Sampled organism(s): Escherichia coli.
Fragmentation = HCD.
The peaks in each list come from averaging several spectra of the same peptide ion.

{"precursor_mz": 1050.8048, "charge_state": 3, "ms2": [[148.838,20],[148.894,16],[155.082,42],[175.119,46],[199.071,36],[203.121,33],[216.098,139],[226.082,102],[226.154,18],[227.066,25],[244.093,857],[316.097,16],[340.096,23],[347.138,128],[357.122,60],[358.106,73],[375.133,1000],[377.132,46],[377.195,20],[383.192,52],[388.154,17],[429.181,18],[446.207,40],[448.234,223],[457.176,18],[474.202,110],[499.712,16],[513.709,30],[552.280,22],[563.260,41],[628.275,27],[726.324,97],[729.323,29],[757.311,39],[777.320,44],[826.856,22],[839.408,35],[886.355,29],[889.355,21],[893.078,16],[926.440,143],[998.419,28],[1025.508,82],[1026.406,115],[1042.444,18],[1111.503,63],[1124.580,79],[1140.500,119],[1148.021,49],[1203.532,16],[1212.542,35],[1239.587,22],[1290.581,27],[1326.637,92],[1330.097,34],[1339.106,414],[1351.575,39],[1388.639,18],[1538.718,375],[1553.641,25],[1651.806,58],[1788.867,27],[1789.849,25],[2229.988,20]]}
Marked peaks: 155.082 int. PG, 175.119 y1, 216.098 a2, 226.082 b2-18, 227.066 b2-17, 244.093 b2, 347.138 a3, 357.122 b3-18, 358.106 b3-17, 375.133 b3, 377.195 y3, 383.192 int. PGVE, 446.207 a4, 448.234 y4, 457.176 b4-17, 474.202 b4, 563.260 y5, 628.275 b6, 726.324 y6, 839.408 y7, 926.440 y8, 1025.508 y9, 1124.580 y10, 1148.021 y21^2, 1203.532 y22-18^2, 1212.542 y22^2, 1290.581 y24^2, 1326.637 y12, 1330.097 y25-18^2, 1339.106 y25^2, 1388.639 y26^2, 1538.718 y14, 1651.806 y15, 1788.867 y16, 1789.849 y16 13C
Best candidate: NEMVPGVEGGMTC[Carbamidomethyl]HLPDSDVVSIYDAAMR - 0.99
Monoisotopic mass: 3149.3926 Da | Share of listed intensity explained: 83% | Backbone bonds with an ion: 20 of 28 | Residues whose order the peaks leave open: N1-E2, G9-C13, P16-D17, S18-D19, A27-M28